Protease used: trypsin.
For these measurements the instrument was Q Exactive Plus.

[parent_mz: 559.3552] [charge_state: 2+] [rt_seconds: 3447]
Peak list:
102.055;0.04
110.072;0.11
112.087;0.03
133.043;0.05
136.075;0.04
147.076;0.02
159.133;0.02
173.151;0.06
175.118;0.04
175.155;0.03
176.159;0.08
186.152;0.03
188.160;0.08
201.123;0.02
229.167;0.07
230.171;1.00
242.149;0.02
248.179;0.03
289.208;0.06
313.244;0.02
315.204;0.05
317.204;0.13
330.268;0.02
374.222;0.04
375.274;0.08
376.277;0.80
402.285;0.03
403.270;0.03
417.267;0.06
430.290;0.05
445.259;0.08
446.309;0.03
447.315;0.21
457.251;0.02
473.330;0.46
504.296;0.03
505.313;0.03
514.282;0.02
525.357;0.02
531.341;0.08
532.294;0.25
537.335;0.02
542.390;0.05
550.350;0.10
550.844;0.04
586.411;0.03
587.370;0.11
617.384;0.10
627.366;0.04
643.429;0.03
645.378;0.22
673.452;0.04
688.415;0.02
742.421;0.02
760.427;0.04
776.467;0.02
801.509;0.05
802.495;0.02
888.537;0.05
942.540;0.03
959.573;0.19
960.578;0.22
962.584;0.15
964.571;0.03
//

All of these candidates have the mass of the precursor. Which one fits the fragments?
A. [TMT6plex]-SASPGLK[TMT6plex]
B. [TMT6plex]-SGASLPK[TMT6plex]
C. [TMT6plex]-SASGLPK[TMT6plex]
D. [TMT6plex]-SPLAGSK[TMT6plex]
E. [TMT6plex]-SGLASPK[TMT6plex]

Candidate B. Series b and y, matched ions: 5 for A, 11 for B, 9 for C, 4 for D and 7 for E.

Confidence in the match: 99%
Explained peaks: cleaved tag at 230.171, y1 at 376.277, y2 at 473.330, b4 at 532.294, b5 at 645.378, b1 at 317.204, a5 at 617.384, parent-H2O^2+ at 550.350, b3 at 445.259, a3 at 417.267, a1 at 289.208, y6 at 801.509, b5-H2O at 627.366, y4 at 673.452, b2 at 374.222, parent-NH3^2+ at 550.844, a4 at 504.296, y3 at 586.411, b4-H2O at 514.282, internal SL at 201.123, b6 at 742.421